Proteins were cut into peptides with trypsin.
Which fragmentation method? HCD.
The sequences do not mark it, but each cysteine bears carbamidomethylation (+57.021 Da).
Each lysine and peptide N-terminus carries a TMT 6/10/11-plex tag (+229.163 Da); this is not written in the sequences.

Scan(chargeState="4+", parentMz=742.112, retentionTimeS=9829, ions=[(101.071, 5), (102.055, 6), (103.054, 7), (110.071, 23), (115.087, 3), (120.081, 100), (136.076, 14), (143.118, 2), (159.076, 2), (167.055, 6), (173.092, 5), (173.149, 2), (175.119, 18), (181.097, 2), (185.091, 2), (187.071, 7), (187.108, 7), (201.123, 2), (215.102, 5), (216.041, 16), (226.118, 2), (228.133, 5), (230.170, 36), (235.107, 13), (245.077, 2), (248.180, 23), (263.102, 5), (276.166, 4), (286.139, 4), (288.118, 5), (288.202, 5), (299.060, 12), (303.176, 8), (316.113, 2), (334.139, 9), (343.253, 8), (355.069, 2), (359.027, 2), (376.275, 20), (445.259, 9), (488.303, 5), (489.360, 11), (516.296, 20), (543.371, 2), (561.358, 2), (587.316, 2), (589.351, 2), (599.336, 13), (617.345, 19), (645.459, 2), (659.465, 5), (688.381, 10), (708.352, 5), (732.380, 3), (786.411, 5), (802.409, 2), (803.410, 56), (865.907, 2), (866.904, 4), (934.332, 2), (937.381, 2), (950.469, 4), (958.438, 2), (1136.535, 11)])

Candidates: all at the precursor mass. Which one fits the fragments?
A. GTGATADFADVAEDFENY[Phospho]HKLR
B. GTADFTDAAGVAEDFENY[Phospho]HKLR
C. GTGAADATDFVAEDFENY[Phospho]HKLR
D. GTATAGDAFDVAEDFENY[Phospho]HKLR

Final answer: A, GTGATADFADVAEDFENY[Phospho]HKLR.

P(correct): 99%
Annotation:
102.055 → imm E
110.071 → imm H
120.081 → imm F
136.076 → imm Y
159.076 → TG internal
173.092 → AT internal
175.119 → y1
187.071 → AD internal
187.108 → DV-28 internal
215.102 → DV internal
216.041 → imm Y(ph)
230.170 → whole tag
235.107 → DF-28 internal
245.077 → ED internal
263.102 → DF internal
286.139 → ADV internal
288.118 → TAD internal
288.202 → y2
316.113 → AED internal
334.139 → ADF internal
445.259 → b3
488.303 → a4
516.296 → b4
589.351 → a5
599.336 → b5-18
617.345 → b5
645.459 → y3
688.381 → b6
708.352 → y8^2
803.410 → b7
865.907 → y11^2
950.469 → b8
1136.535 → b10